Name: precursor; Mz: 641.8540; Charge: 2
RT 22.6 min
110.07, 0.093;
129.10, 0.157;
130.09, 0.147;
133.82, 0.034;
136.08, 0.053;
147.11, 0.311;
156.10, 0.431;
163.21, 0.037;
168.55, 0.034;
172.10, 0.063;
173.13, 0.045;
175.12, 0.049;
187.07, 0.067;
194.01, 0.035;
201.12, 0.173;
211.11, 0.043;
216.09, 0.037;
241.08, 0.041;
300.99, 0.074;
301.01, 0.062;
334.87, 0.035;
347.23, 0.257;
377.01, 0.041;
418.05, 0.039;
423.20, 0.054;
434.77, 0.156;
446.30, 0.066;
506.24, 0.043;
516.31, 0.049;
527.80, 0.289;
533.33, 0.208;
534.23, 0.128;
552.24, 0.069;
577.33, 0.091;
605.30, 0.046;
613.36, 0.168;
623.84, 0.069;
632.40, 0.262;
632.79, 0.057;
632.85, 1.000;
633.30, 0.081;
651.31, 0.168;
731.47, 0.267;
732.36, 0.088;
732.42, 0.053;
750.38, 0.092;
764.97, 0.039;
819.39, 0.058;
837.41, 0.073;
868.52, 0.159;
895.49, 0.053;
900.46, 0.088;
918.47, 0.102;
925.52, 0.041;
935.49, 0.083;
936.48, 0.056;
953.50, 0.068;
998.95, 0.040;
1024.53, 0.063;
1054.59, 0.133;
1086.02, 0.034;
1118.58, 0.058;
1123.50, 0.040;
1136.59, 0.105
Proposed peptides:
#1 EVGEHVVSVK[Lactyl]K [0.90]
Chemical formula: C56H95N15O19; Theoretical neutral mass: 1281.6929 Da; Mass error: +0.5 ppm; Share of listed intensity explained: 70%; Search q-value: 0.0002; Order taken from the database: G3-E4
Peak labels: 632.85 [precursor-H2O^2], 147.11 [y1], 527.80 [y9^2], 731.47 [y6], 632.40 [y5], 347.23 [y2], 533.33 [y4], 201.12 [a2], 651.31 [b6], 868.52 [y7], 129.10 [y1-H2O], 434.77 [y7^2], 130.09 [y1-NH3], 1054.59 [y9], 534.23 [b5-H2O], 1136.59 [b10], 918.47 [b9-H2O], 110.07 [immonium H], 750.38 [b7], 577.33 [y10^2], 732.36 [b7-H2O], 633.30 [b6-H2O], 837.41 [b8], 552.24 [b5], 187.07 [internal GE], 446.30 [y3], 819.39 [b8-H2O], 1118.58 [b10-H2O], 936.48 [b9], 423.20 [internal VGEH], 211.11 [b2-H2O]

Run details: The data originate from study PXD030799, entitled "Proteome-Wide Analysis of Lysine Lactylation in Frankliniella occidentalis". The sample under study is from Frankliniella sp. BIOUG14947-G11. Survey of lysine lactylation across the proteome of the western flower thrips, a vector of plant viruses. Whole thrips proteins were digested and lactylated peptides were enriched with an anti-lactyllysine antibody; there are no experimental groups. Proteolysis: trypsin. The fragmentation method was HCD, and the measurements were made on Q Exactive HF.